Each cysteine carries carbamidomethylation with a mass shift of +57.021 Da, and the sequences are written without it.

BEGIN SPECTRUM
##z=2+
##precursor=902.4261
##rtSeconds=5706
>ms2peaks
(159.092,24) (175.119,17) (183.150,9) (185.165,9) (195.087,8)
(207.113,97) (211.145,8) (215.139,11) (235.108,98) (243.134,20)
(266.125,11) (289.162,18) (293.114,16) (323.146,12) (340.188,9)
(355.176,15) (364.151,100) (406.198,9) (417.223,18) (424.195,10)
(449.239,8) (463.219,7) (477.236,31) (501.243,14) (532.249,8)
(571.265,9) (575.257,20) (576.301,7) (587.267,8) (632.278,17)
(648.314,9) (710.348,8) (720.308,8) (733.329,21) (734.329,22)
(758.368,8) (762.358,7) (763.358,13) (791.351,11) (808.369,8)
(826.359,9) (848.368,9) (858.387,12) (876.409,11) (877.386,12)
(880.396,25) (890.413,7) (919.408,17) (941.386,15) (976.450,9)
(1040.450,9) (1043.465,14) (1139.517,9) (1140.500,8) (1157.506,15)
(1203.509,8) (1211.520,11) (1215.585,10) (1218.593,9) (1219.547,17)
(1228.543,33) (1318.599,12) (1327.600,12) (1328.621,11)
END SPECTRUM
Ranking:
1. AYELVANYFTGHQYQ [90%]
PTMs: none
Chemical formula: C84H114N20O25
Monoisotopic mass: 1802.8264 Da
Mass error: +6.2 ppm
Intensity explained: 58%
Cleavages seen: 10 of 14
Observed mass: 1802.838 Da
Peptide ends: one end was not made by the enzyme
Peak labels: 364.151 -> b3; 235.108 -> b2; 207.113 -> a2; 1228.543 -> y10; 477.236 -> b4; 880.396 -> y7; 733.329 -> y6; 243.134 -> internal-EL; 575.257 -> y4; 632.278 -> y5; 293.114 -> y2-17; 1157.506 -> y9; 1043.465 -> y8; 323.146 -> internal-GHQ; 858.387 -> y14-17^2; 1327.600 -> y11; 266.125 -> internal-HQ; 1211.520 -> y10-17; 215.139 -> internal-EL-28; 424.195 -> internal-TGHQ; 406.198 -> internal-YEL; 449.239 -> a4; 195.087 -> internal-GH; 576.301 -> b5

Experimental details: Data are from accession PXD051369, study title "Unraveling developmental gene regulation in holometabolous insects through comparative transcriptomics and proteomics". Taxon: Bombyx mori. Sample details: material: whole animal; time: egg, freshly laid (white); stage: egg. Cleaved with trypsin. Instrument used: Orbitrap Exploris 480. Fragmentation used: HCD.